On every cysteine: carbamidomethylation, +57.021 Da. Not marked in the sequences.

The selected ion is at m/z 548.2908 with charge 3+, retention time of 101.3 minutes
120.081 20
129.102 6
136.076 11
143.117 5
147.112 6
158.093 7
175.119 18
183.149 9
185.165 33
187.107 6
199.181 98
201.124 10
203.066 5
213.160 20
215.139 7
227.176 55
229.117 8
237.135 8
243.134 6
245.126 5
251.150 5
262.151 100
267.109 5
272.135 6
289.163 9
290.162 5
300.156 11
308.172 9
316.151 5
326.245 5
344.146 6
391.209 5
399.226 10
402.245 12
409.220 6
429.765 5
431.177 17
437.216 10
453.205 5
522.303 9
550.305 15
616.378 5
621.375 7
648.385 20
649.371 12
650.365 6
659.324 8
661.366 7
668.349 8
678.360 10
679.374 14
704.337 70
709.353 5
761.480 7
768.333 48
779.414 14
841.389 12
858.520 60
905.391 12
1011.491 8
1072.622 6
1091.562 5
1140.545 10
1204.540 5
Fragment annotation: 175.119: y1+ +R | 262.151: y2+ +S | 768.333: y6+ | 905.391: y7+ +H | 453.205: y7++ | 1204.540: y10+ +EGL | 659.324: y11++ +I | 227.176: b2+ +IL | 326.245: b3+ +V | 158.093: y1-NH3+ | 245.126: y2-NH3+ | 199.181: a2+ | 300.156: internal-IEG | 308.172: internal-GLH | 399.226: internal-VIEG | 437.216: internal-EGLH | 136.076: immonium Y
First choice: ILVIEGLHPMYDSR (possible); alternatively ILVIEGLHPM(ox)FDSR (unlikely)
The evidence is split between these peptides.
Precursor neutral mass: 1641.851 Da

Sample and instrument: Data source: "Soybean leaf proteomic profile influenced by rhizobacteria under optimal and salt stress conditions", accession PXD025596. Taxonomy: Glycine max. Sample conditions: material: leaf; setting: growth chamber, vermiculite; time: 28 days after planting. The digestion used trypsin. Measured on Q Exactive HF.